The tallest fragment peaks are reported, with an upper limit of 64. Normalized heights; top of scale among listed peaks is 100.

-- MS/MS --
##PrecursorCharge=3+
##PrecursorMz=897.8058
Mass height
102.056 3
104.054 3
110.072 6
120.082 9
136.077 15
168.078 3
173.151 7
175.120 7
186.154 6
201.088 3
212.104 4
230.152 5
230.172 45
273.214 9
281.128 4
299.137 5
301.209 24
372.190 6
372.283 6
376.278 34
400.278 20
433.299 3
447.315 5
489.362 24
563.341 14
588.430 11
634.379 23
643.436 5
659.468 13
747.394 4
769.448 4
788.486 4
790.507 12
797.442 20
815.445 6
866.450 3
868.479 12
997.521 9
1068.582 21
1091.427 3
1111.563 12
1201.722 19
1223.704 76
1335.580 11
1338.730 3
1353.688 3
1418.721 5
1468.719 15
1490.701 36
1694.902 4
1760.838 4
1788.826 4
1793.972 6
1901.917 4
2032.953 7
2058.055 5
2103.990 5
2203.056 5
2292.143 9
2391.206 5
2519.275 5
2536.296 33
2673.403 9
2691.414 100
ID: [TMT6plex]-AVYAYAENIEDPNSLMAVLK[TMT6plex], carrying a sodium ion in place of a proton (+21.982 Da) at an undetermined site, probability 0.90
Neutral mass: 2690.396 Da
Assignments:
102.056	imm E
104.054	imm M
136.077	imm Y
201.088	internal AE
212.104	internal PN
230.172	tag ion
273.214	a1
281.128	internal PNS-H2O
299.137	internal PNS
301.209	b1
372.283	a2
376.278	y1
400.278	b2
489.362	y2
563.341	b3
588.430	y3
634.379	b4
659.468	y4
769.448	a5
790.507	y5
797.442	b5
868.479	b6
997.521	b7
1111.563	b8
1201.722	y9
1338.730	y10
1353.688	b10
1490.701	b11
1694.902	y13
1760.838	a14
1788.826	b14
1901.917	b15
2032.953	b16
2058.055	y16
2103.990	b17
2203.056	b18
2292.143	y18
2391.206	y19
2691.414	p

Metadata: In terms of species, the sample is from Cupriavidus necator H16. Sample conditions: strain: H16; material: cells. Digestion was done with trypsin. Source instrument: Q Exactive. Fragments with a clear isotope pattern were recalculated as singly charged ions.